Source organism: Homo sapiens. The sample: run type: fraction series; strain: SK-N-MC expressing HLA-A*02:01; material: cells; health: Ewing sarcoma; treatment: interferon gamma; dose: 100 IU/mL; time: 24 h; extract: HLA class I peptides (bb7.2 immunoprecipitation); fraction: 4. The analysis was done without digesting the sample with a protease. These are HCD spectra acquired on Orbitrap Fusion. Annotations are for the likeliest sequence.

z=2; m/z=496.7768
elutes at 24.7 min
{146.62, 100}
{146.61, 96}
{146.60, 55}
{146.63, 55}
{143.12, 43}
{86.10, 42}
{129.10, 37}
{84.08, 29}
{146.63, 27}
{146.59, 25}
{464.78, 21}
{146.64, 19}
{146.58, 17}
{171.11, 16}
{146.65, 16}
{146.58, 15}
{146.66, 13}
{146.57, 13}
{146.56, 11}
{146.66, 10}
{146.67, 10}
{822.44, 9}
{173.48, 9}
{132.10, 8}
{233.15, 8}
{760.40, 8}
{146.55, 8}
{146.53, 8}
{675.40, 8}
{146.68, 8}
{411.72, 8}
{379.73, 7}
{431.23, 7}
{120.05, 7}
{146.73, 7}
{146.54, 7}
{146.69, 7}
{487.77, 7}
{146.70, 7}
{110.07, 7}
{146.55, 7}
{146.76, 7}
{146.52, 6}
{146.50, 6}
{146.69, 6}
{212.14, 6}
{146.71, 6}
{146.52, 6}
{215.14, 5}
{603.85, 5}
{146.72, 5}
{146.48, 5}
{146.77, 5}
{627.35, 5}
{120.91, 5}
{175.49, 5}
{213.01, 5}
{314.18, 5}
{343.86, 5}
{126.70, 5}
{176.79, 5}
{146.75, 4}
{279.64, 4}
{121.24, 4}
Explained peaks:
m/z 84.08: immonium K-NH3
m/z 86.10: immonium L/I
m/z 132.10: y1
m/z 143.12: a2
m/z 171.11: b2
m/z 215.14: y2-H2O
m/z 233.15: y2
m/z 379.73: y7-CH4SO++
m/z 411.72: y7++
m/z 431.23: b8++
m/z 464.78: p-CH4SO++
m/z 487.77: p-H2O++
m/z 675.40: y6
m/z 760.40: b7
m/z 822.44: y7
Possible peptides:
* GLM(+15.99)AKDKTL: fairly confident, 95%
Elemental formula: C42H77N11O14S
Theoretical neutral mass: 991.5372 Da
Cleavages seen: 4 of 8
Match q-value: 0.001
Protein's organism: Homo sapiens
Measured neutral mass: 991.539 Da
Stretches of unproven order: G1-L2, A4-K7